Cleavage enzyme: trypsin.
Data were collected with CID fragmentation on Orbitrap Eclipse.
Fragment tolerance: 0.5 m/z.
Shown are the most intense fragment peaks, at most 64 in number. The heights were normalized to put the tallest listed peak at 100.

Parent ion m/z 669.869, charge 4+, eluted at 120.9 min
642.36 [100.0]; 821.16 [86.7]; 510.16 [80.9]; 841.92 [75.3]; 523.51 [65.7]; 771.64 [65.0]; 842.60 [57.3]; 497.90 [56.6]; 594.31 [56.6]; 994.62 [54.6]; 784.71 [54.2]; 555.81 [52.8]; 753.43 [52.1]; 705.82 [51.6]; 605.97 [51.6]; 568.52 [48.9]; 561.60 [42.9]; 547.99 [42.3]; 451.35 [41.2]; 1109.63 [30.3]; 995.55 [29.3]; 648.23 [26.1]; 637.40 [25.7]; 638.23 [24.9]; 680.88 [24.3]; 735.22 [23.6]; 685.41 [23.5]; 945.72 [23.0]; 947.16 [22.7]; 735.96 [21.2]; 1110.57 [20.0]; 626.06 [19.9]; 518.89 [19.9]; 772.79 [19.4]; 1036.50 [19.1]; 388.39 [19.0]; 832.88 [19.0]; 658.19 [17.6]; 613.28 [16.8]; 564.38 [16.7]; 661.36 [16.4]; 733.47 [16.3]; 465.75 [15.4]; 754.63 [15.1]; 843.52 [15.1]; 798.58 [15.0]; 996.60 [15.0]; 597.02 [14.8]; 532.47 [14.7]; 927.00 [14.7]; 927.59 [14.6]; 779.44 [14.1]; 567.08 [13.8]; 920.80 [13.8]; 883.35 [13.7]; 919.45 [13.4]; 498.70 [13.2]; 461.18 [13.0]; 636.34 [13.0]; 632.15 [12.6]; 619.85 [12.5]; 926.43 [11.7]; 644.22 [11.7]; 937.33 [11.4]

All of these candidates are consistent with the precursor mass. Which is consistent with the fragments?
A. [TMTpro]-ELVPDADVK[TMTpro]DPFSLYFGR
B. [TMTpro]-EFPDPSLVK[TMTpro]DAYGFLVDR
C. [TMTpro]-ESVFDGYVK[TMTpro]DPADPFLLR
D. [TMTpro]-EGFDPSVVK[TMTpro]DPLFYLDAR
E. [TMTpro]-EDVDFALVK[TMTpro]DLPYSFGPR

Answer: D, [TMTpro]-EGFDPSVVK[TMTpro]DPLFYLDAR. Matched b and y ions by option: 0 for A, 1 for B, 2 for C, 15 for D and 3 for E.

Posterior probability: 99%
Ion assignments: 637.40: y(5), 994.62: y(8), 497.90: y(8)^2, 1109.63: y(9), 771.64: y(10)^2, 821.16: y(11)^2, 547.99: y(11)^3, 642.36: y(14)^3, 753.43: b(4), 1036.50: b(7), 784.71: b(9)^2, 841.92: b(10)^2, 947.16: b(12)^2, 995.55: y(8) 13C, 1110.57: y(9) 13C